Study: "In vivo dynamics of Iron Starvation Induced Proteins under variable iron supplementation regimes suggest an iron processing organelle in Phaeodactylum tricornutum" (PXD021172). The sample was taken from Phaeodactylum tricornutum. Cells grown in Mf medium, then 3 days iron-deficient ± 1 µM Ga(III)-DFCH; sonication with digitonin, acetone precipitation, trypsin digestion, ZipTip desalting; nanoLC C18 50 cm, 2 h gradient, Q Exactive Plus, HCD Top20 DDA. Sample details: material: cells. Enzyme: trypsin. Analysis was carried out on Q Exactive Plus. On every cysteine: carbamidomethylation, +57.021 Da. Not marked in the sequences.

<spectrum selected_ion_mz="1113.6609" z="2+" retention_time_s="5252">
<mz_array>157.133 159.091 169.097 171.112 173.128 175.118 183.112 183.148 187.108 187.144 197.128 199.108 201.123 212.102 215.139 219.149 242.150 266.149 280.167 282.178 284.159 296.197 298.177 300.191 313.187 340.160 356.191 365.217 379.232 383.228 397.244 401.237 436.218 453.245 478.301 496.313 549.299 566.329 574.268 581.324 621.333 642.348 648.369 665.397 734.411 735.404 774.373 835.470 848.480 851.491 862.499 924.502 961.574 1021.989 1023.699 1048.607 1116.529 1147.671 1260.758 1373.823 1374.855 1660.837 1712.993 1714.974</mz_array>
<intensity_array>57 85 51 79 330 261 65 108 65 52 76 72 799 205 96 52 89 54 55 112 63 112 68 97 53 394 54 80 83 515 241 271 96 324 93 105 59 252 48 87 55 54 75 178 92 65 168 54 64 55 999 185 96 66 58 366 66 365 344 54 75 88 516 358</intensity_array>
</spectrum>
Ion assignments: 581.324 [y5] | 862.499 [y8] | 961.574 [y9] | 1048.607 [y10] | 1147.671 [y11] | 1260.758 [y12] | 1373.823 [y13] | 1712.993 [y16] | 201.123 [b2] | 300.191 [b3] | 401.237 [b4] | 848.480 [y16-NH3^2] | 183.112 [b2-H2O] | 282.178 [b3-H2O] | 383.228 [b4-H2O] | 496.313 [b5-H2O] | 835.470 [b8-H2O] | 173.128 [a2] | 169.097 [internal PA] | 187.108 [internal VS] | 187.144 [internal TL-CO] | 197.128 [internal VP] | 212.102 [internal PN] | 215.139 [internal TL] | 242.150 [internal QL] | 266.149 [internal SVP-H2O] | 284.159 [internal SVP] | 340.160 [internal PNQ] | 356.191 [internal NQL] | 453.245 [internal LPNQ] | 566.329 [internal PNQLL] | 665.397 [internal PNQLLV]
Rank 1: TVVTLPNQLLVSVPALTSFVK (0.98)
Modifications: none; Monoisotopic mass: 2225.3035 Da; Mass error: +1.7 ppm; Intensity explained: 69%; Bond coverage: 11 of 20; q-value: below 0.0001; Species: Phaeodactylum tricornutum; Neutral mass: 2225.307 Da; Order not shown by the fragments: T1-V2, P6-Q8, P14-L16, T17-K21